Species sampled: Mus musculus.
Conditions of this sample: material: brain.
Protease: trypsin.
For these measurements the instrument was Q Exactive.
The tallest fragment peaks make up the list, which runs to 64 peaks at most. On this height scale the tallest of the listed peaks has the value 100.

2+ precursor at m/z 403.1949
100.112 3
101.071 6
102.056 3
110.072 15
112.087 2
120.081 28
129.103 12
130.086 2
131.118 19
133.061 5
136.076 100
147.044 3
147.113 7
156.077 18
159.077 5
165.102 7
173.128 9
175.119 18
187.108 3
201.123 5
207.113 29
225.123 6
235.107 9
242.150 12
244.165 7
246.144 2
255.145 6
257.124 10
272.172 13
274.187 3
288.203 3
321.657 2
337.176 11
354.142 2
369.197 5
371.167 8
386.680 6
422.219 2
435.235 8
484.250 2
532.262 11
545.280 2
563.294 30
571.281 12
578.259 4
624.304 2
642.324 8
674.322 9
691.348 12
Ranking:
* YASINTH (confidence 0.99)
Modifications: none
Monoisotopic mass: 804.3766 Da
Precursor error: -1.7 ppm
Bonds covered: 6 of 6
Measured neutral mass: 804.375 Da
Peptide ends: one end was not made by the enzyme
Order taken from the database: none
Identified fragments: 136.076 [imm Y], 207.113 [a(2)], 156.077 [y(1)], 110.072 [imm H], 571.281 [y(5)], 257.124 [y(2)], 173.128 [internal SI-CO], 235.107 [b(2)], 371.167 [y(3)], 642.324 [y(6)], 159.077 [internal AS], 201.123 [internal SI], 354.142 [y(3)-NH3], 484.250 [y(4)], 624.304 [y(6)-H2O]